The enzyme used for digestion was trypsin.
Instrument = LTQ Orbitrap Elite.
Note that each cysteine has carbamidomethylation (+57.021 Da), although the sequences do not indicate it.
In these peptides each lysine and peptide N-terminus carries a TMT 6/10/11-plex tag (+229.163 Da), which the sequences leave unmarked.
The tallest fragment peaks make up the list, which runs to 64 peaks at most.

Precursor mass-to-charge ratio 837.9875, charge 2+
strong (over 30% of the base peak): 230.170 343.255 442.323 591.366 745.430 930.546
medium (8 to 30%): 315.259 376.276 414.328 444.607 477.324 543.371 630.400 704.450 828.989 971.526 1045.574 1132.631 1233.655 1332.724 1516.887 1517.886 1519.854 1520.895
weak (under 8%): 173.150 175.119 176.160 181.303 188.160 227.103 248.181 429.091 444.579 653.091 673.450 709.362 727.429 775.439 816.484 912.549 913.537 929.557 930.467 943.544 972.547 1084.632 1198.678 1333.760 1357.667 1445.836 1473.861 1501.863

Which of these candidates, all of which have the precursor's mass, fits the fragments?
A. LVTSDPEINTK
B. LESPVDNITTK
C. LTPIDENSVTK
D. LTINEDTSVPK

A, sequence LVTSDPEINTK. b and y ions with a match: 14 for A, 4 for B, 4 for C and 3 for D.

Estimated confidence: 99%
Labelled peaks:
int PE: 227.103
tag ion: 230.170
a1: 315.259
b1: 343.255
y1: 376.276
a2: 414.328
b2: 442.323
y2: 477.324
b3: 543.371
y3: 591.366
b4: 630.400
y4: 704.450
b5: 745.430
precursor-H2O++: 828.989
y6: 930.546
b7: 971.526
y7: 1045.574
y9: 1233.655
y10: 1332.724